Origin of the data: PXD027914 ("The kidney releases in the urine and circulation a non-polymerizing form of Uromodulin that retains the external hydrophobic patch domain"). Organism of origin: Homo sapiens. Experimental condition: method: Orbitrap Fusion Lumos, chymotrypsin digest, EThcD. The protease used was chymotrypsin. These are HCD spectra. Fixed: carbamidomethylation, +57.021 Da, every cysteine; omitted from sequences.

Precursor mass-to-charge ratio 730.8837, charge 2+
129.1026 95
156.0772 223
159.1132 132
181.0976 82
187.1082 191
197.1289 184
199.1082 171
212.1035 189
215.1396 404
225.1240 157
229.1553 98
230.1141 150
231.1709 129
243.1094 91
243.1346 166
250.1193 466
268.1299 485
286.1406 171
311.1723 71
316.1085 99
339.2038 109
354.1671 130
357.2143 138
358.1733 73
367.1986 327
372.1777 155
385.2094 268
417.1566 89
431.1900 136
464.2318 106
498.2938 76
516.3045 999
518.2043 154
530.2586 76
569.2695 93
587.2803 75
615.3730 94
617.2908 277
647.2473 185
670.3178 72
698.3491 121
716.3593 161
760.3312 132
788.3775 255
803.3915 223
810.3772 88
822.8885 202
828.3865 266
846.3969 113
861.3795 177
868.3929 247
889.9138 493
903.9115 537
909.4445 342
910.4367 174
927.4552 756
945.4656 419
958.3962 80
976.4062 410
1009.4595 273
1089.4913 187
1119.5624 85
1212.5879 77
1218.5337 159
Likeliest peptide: TQQGTATGTVPTSVL, 90%
PTMs: none | Theoretical neutral mass: 1459.7518 Da | Bonds covered: 6 of 14 | Protein: FRAS1-related extracellular matrix protein 2 (FREM2, Q5SZK8) | Protein positions: 1920-1934 | Neutral mass: 1459.753 Da | Order not shown by the fragments: T1-Q2, G4-A6, T7-T9, P11-S13, V14-L15
Interpreted peaks: b2-H2O+ = 212.1035 | b2+ = 230.1141 | y2+ = 231.1709 | int. PTS-H2O = 268.1299 | int. PTS = 286.1406 | b3+ = 358.1733 | int. VPTS = 385.2094 | y5-H2O+ = 498.2938 | y5+ = 516.3045 | b6-H2O+ = 569.2695 | b6+ = 587.2803 | y6+ = 615.3730 | b7-H2O+ = 670.3178 | b9-H2O+ = 828.3865 | b9+ = 846.3969 | b10-H2O+ = 927.4552 | b10+ = 945.4656 | b13-H2O+ = 1212.5879